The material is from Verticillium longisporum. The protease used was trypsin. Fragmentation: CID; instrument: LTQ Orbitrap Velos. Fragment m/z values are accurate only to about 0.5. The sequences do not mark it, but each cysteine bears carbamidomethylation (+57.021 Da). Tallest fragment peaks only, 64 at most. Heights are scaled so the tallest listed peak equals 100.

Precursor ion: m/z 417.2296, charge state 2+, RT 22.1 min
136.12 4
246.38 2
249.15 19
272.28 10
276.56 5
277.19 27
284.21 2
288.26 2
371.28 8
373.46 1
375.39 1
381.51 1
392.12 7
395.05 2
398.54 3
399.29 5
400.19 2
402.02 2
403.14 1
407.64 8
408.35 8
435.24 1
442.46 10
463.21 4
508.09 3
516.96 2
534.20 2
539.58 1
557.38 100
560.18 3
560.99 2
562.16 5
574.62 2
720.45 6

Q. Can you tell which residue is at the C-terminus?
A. The residue is arginine (R).

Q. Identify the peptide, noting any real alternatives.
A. IYDAVPR
Conf.: near certain, 99%

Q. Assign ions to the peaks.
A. imm(Y) 136.12, a(2) 249.15, y(2) 272.28, b(2) 277.19, y(3) 371.28, b(3) 392.12, p-H2O++ 408.35, y(4) 442.46, b(4) 463.21, y(5) 557.38, y(6) 720.45

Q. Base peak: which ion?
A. It is y(5) at m/z 557.38: the last 5 residues (DAVPR), charge 1+.